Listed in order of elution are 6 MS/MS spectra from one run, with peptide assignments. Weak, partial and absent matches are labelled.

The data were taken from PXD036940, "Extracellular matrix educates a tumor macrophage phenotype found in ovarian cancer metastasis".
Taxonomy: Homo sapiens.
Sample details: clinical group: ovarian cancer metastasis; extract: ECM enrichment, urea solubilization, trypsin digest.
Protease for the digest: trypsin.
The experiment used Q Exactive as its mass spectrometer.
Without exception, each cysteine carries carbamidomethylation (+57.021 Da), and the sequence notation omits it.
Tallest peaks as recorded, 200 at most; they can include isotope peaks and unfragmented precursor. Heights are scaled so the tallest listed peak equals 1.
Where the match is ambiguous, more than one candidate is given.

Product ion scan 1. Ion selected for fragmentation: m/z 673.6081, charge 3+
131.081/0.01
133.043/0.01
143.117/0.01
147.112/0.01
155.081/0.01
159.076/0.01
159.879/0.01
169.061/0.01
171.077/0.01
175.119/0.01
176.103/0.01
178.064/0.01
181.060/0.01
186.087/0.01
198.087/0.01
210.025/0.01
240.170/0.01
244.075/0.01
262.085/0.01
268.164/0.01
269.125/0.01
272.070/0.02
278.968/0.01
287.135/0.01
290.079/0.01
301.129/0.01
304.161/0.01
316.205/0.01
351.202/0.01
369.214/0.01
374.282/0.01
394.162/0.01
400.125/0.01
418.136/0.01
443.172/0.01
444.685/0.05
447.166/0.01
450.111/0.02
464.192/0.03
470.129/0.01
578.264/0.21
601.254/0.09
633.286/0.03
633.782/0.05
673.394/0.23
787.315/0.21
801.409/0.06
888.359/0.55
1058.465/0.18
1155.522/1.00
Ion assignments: y10 (1155.522) | y7 (888.359) | y10++ (578.264) | y6 (787.315) | y9 (1058.465) | y4 (601.254) | y7++ (444.685) | y11-NH3++ (633.782) | y11-H2O++ (633.286) | y3 (464.192) | int(CEC) (450.111) | int(CE-H2O) (272.070) | int(CE) (290.079) | b3 (287.135) | y6++ (394.162) | y1 (175.119) | b4 (447.166) | int(PG) (155.081) | y2 (304.161) | int(CQPG) (443.172) | int(QCE) (418.136) | b2 (159.076) | y4++ (301.129) | int(PGI) (268.164) | int(CE-CO) (262.085) | int(QCE-H2O) (400.125) | b3-H2O (269.125) | int(PGIT) (369.214) | int(GQ) (186.087) | imm C(cam) (133.043) | a2 (131.081)
Rank 1: TGQCECQPGITGQ(+0.98)HCER
Reliability: 90%

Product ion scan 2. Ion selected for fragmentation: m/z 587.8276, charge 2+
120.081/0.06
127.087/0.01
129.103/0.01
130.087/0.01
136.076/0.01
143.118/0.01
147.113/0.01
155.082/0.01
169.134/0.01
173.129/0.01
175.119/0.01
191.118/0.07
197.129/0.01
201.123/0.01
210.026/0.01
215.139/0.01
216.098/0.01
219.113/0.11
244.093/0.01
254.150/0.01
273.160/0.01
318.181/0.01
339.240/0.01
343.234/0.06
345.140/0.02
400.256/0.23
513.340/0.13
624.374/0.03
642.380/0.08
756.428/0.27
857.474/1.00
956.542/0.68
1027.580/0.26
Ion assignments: y8 (857.474) | y9 (956.542) | y7 (756.428) | y10 (1027.580) | y4 (400.256) | y5 (513.340) | b2 (219.113) | y6 (642.380) | a2 (191.118) | imm F (120.081) | y3 (343.234) | int(TNQ(+0.98)) (345.140) | int(VT) (201.123) | y1 (147.113) | b3 (318.181) | int(GPV) (254.150) | y1-H2O (129.103) | int(TN) (216.098) | int(NQ(+0.98)) (244.093) | int(VT-CO) (173.129) | y1-NH3 (130.087) | int(PV) (197.129) | int(PV-CO) (169.134) | int(GP) (155.082) | int(GP-CO) (127.087)
Rank 1: FAVTNQ(+0.98)IGPVK
Reliability: 75%
Alternative assignments: FAVTN(+0.98)QIGPVK 20%

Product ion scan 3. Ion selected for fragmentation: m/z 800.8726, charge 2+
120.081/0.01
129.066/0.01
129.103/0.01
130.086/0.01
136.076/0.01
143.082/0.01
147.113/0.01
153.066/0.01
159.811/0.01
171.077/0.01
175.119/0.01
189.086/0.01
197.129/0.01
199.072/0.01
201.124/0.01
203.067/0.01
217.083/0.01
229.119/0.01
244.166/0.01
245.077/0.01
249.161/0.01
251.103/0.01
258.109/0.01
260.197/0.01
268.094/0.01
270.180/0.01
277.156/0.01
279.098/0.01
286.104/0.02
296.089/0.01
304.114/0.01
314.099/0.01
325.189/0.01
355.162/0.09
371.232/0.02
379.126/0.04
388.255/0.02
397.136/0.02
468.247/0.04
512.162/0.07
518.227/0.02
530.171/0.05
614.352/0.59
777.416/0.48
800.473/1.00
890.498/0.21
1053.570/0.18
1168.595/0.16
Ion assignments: y5 (614.352) | y6 (777.416) | y7 (890.498) | y8 (1053.570) | y9 (1168.595) | int(PEQ) (355.162) | b5-H2O (530.171) | int(PEQL) (468.247) | y3 (388.255) | int(YPEQ) (518.227) | y3-NH3 (371.232) | b3-H2O (314.099) | int(DY) (279.098) | y2 (260.197) | a3 (304.114) | b2 (245.077) | int(YL) (277.156) | imm Y (136.076) | int(YL-CO) (249.161) | a2 (217.083) | int(ST-H2O) (171.077) | y1-H2O (129.103) | y1 (147.113) | int(DY-CO) (251.103) | int(EQ) (258.109) | int(N(+0.98)S) (203.067) | y1-NH3 (130.086) | int(ST) (189.086)
Rank 1: EN(+0.98)STDYLYPEQLK
Reliability: 90%

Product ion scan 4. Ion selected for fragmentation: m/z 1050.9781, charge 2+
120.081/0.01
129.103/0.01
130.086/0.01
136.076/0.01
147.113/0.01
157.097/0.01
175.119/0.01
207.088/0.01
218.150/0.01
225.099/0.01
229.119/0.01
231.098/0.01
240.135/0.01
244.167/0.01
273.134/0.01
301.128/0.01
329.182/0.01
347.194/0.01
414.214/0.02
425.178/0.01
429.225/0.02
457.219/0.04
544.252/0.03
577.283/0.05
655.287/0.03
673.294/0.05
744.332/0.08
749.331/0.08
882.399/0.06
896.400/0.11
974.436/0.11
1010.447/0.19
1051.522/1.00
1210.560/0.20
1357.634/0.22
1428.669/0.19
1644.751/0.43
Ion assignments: y15 (1644.751) | y12 (1357.634) | y11 (1210.560) | y9 (1010.447) | y13 (1428.669) | b8-H2O (974.436) | y8 (896.400) | b6 (744.332) | y7 (749.331) | y16-H2O++ (882.399) | y5 (577.283) | b5 (673.294) | b3 (457.219) | b5-H2O (655.287) | b4 (544.252) | a3 (429.225) | int(YH) (301.128) | y3-H2O (329.182) | int(HSEA) (425.178) | y3 (347.194) | int(HS) (225.099) | y2 (218.150) | int(YH-CO) (273.134) | imm Y (136.076) | a1 (129.103) | y1 (147.113) | imm F (120.081) | y1-NH3 (130.086) | int(TE) (231.098) | b1 (157.097) | int(HS-H2O) (207.088)
Rank 1: (+43.01)-LYHSEAFTVNFGDTEEAK
Reliability: 85%

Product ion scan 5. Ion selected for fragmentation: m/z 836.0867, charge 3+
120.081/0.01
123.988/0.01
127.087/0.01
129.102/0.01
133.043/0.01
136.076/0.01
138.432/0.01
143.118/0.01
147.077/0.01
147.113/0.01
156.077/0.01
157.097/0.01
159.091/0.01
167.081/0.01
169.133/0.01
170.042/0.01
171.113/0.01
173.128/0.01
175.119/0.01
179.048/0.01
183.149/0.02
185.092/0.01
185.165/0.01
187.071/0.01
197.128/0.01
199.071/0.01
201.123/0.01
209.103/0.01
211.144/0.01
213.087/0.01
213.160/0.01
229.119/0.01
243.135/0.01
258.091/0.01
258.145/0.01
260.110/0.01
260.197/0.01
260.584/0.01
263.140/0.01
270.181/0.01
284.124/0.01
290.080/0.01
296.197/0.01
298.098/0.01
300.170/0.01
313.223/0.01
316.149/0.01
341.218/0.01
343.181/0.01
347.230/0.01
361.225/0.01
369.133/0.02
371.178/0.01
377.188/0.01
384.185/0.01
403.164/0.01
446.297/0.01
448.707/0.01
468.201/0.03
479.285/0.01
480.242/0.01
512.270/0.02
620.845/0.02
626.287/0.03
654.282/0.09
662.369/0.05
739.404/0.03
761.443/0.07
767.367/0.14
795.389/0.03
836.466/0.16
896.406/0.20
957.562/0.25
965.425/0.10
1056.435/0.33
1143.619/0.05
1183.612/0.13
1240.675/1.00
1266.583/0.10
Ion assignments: y12 (1240.675) | b8 (1056.435) | y9 (957.562) | b7 (896.406) | b6 (767.367) | b10 (1266.583) | b5 (654.282) | y7 (761.443) | y6 (662.369) | y11 (1143.619) | b4 (468.201) | a5 (626.287) | b3 (369.133) | int(PI-CO) (183.149) | y12++ (620.845) | int(PVVTN(+0.98)) (512.270) | int(PDA) (284.124) | int(PD) (213.087) | int(PDAPV) (480.242) | y9++ (479.285) | b7++ (448.707) | int(PVV) (296.197) | y4 (446.297) | int(LEC) (403.164) | b6++ (384.185) | imm C(cam) (133.043) | int(CP) (258.091) | b2 (209.103) | int(EC) (290.080) | int(PV-CO) (169.133) | y1 (147.113) | y1-H2O (129.102) | y3 (347.230) | int(LE) (243.135) | int(PV) (197.128) | int(VTN(+0.98)) (316.149) | int(PI) (211.144) | imm W (159.091) | int(HC) (298.098) | int(PD-CO) (185.092) | int(WL) (300.170) | int(VT) (201.123) | int(VT-CO) (173.128) | int(DA) (187.071)
Rank 1: AHCVWLECPIPDAPVVTN(+0.98)VTVK
Reliability: 90%

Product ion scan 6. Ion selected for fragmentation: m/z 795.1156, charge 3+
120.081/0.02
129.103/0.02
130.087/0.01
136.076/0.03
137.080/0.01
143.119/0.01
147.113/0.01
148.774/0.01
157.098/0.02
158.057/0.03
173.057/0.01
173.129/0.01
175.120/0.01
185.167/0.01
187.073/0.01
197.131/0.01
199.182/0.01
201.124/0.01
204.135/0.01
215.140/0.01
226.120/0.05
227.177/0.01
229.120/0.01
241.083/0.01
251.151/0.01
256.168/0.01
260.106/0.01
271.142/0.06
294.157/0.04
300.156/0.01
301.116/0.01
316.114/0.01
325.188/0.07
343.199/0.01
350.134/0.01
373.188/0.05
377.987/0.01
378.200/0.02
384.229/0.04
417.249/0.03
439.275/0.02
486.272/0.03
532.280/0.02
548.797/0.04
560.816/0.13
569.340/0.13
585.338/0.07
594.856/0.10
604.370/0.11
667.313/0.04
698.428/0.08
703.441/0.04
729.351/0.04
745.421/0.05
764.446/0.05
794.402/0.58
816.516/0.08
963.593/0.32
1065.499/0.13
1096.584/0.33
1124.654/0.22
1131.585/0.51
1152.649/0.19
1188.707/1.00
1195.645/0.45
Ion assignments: y11 (1188.707) | y9 (963.593) | y6 (604.370) | y11++ (594.856) | y8 (816.516) | int(PQFLVL) (698.428) | int(VPQ) (325.188) | int(PQF) (373.188) | y7 (703.441) | int(SRIE) (486.272) | imm F (120.081) | y1-H2O (129.103) | y4 (378.200) | int(EEG) (316.114) | y1 (147.113) | b3-H2O++ (175.120) | y2 (204.135) | y1-NH3 (130.087)
Rank 1: RPLGSRIEEGVPQFLVLISSGK selected as M+1
Reliability: 80%
Alternative assignments: RPLGSRIEEGVPQ(+0.98)FLVLISSGK 5%